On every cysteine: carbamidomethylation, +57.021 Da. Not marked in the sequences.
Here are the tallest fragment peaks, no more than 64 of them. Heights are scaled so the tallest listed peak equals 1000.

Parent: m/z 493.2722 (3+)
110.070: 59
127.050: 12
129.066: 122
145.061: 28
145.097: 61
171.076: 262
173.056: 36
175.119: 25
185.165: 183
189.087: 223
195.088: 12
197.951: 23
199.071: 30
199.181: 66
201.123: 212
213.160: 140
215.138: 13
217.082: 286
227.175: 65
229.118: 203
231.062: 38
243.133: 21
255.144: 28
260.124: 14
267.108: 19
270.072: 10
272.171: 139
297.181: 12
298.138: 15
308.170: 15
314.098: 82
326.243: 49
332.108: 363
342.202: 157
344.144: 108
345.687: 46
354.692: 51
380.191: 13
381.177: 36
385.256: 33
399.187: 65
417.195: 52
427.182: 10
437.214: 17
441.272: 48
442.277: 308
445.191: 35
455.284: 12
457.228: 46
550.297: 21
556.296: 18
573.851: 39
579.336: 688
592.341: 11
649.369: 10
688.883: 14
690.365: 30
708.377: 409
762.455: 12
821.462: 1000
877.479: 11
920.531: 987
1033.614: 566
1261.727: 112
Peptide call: TDDIIVLEHGLPR (prob. 99%)
Modifications: none
Error: +0.8 ppm
Matched intensity: 90%
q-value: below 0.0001
Source protein: Uncharacterized protein (SMACR_01951, A0A8S8ZGL8)
Location: 38-50
Species: Sordaria macrospora
Residues whose order the peaks leave open: none
Peak assignments:
175.12,y1
272.17,y2
385.26,y3
442.28,y4
579.34,y5
708.38,y6
354.69,y6++
821.46,y7
920.53,y8
1033.61,y9
573.85,y10++
1261.73,y11
688.88,y12++
217.08,b2
332.11,b3
445.19,b4
255.14,y2-NH3
690.37,y6-H2O
345.69,y6-H2O++
199.07,b2-H2O
314.10,b3-H2O
427.18,b4-H2O
189.09,a2
417.20,a4
185.17,int(IV-CO)
195.09,int(HG)
199.18,int(II-CO)
201.12,int(DI-CO)
213.16,int(IV)
215.14,int(LE-CO)
227.18,int(II)
229.12,int(DI)
231.06,int(DD)
243.13,int(LE)
267.11,int(EH)
308.17,int(HGL)
326.24,int(IIV)
342.20,int(DII)
344.14,int(DDI)
380.19,int(LEH)
437.21,int(LEHG)
441.27,int(DIIV)
455.28,int(IVLE)
457.23,int(DDII)
110.07,immonium H

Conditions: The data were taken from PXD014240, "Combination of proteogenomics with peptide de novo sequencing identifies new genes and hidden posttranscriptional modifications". The material is from Sordaria macrospora. Sample details: strain: R19027 (wild type); genotype: wild type; genome: PRJNA391581; material: mycelium; time: 7 days; medium: BMM liquid medium; method: trypsin digestion, pH 8. Protease used: trypsin.